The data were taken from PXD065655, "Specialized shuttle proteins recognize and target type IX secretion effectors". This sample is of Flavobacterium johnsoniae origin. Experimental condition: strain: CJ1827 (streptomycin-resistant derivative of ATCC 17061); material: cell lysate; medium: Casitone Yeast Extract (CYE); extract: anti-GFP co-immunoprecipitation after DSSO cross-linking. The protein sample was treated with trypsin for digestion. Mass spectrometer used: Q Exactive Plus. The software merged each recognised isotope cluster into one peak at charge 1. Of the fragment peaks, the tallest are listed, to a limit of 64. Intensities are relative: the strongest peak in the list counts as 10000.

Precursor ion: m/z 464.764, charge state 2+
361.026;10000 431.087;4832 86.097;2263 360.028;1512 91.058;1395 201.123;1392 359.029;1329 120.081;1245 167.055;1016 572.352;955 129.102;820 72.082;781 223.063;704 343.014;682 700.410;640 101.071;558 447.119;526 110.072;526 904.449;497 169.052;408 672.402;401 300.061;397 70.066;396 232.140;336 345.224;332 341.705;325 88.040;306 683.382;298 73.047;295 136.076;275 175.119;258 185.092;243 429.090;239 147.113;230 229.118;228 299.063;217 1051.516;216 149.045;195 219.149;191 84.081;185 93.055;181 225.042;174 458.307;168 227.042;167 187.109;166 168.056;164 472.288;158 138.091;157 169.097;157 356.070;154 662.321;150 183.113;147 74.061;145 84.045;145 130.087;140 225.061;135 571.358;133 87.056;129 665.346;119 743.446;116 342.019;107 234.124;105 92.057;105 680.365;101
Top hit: DLQNLLGR
Estimated probability: 99%
Modified residues: none | Theoretical neutral mass: 927.5138 Da | Neutral mass: 927.513 Da | Residues the ladder does not order: D1-L2
Labelled peaks: 84.045 [imm(Q-17)] | 86.097 [imm(L/I)] | 87.056 [imm(N)] | 88.040 [a1] | 101.071 [imm(Q)] | 175.119 [y1] | 201.123 [a2] | 229.118 [b2] | 232.140 [y2] | 345.224 [y3] | 458.307 [y4] | 572.352 [y5] | 680.365 [b6-17] | 683.382 [y6-17] | 700.410 [y6]